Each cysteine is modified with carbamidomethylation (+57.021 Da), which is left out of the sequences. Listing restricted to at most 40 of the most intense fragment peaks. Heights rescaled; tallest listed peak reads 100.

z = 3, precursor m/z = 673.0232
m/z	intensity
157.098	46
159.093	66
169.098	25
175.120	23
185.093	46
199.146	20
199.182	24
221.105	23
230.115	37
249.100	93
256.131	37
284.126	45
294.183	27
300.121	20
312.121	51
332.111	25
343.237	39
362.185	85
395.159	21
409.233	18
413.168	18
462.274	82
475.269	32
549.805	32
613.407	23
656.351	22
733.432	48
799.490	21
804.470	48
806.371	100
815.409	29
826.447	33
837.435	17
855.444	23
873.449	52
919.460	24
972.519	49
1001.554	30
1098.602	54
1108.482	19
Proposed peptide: [Gln->pyro-Glu]-QHLLSEDLPSDWAAKPVK, very high, 99%
Modified residues: cyclisation to pyroglutamate on the N-terminus | Formula: C92H141N23O28 | Calculated monoisotopic mass: 2016.0316 Da | Explained intensity: 50% | Bond coverage: 9 of 17 | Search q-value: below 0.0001 | Protein: protein disulfide-isomerase (A0A8R2R5B0) | Taxon: Bombyx mori | Precursor neutral mass: 2016.048 Da
Assigned peaks:
157.098 → int(PS-CO)
159.093 → immonium W
185.093 → int(PS)
221.105 → a2
249.100 → b2
300.121 → int(PSD)
332.111 → int(SED)
343.237 → y3
362.185 → b3
475.269 → b4
549.805 → y10++
613.407 → y6
799.490 → y7
806.371 → b7
919.460 → b8
1001.554 → y9
1098.602 → y10

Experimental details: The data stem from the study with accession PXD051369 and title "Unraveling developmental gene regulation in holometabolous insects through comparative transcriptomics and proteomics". Organism of origin: Bombyx mori. Developmental time course of the silkworm Bombyx mori covering egg, larval, pupal and adult stages, profiled by paired proteomics and 3' RNA-seq from the same whole-animal samples. Five pooled replicates per timepoint were measured by label-free single-shot proteomics to characterise stage-specific protein dynamics and compare them with transcripts and with Drosophila melanogaster. Sample conditions: material: whole animal; time: egg, freshly laid (white); stage: egg. The enzyme used for digestion was trypsin. For these measurements the instrument was Orbitrap Exploris 480 and fragmentation was done by HCD.